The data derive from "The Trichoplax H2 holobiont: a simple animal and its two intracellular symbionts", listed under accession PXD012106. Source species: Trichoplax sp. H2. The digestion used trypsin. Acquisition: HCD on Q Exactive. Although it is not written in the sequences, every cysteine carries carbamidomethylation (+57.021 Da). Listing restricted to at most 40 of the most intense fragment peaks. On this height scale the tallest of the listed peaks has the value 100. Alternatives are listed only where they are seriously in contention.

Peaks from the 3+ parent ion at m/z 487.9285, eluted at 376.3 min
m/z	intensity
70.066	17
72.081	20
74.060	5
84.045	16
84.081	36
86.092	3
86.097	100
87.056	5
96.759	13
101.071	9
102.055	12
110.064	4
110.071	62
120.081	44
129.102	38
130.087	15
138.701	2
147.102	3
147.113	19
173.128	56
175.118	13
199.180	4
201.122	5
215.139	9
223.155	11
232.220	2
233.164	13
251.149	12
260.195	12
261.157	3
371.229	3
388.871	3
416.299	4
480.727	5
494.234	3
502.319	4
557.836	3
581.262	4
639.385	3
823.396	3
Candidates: {"HLENSLEHIELK": 0.99}
Elemental formula: C64H104N18O21 | Monoisotopic mass: 1460.7623 Da | Precursor mass error: +0.9 ppm | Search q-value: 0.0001 | Protein: Vacuolar protein sorting-associated protein 35 (TRIADDRAFT_30598, B3S7E2)
Matched peaks: 74.06 -> y1(2+), 84.05 -> imm(E-18), 84.08 -> imm(K-17), 86.10 -> imm(L/I), 87.06 -> imm(N), 102.06 -> imm(E), 110.07 -> imm(H), 129.10 -> y1-18, 130.09 -> y1-17, 147.11 -> y1, 173.13 -> int. SL-28, 201.12 -> int. SL, 223.16 -> a2, 251.15 -> b2, 260.20 -> y2, 371.23 -> y3-18, 480.73 -> b8(2+), 494.23 -> b4, 502.32 -> y4, 581.26 -> b5, 639.39 -> y5, 823.40 -> b7